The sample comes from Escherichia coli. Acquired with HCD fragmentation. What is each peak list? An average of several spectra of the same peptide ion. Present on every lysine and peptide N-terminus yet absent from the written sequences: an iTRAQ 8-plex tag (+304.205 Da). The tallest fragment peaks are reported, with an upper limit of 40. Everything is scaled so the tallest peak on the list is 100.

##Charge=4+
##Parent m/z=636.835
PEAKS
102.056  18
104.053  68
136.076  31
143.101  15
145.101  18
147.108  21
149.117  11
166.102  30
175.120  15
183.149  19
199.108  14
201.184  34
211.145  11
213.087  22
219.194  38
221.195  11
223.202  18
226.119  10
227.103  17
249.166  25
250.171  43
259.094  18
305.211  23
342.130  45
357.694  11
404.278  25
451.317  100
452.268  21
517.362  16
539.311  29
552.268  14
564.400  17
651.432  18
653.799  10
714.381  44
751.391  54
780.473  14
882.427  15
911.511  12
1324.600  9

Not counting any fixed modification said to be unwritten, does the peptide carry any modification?
No, none to report.

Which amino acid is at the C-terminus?
K, that is, lysine.

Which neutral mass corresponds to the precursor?
It is 2543.311 Da, since (m/z − 1.00728) × 4 gives that value.

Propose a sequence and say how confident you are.
#1 FSPDMTPEDPIVMESIK (0.99)

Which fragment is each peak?
- y1, 451.32
- y2, 564.40
- y3, 651.43
- y4, 780.47
- y5, 911.51
- b2, 539.31
- b4, 751.39
- b5, 882.43
- b9, 1324.60
- internal PED, 342.13
- internal PEDPI, 552.27
- Imm-E, 102.06
- Imm-M, 104.05
- tag ion, 305.21

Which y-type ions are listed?
y1, y2, y3, y4 and y5.

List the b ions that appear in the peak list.
b2, b4, b5 and b9.

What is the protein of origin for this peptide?
Thioredoxin/glutathione peroxidase BtuE (btuE, P06610), residues 162 to 178.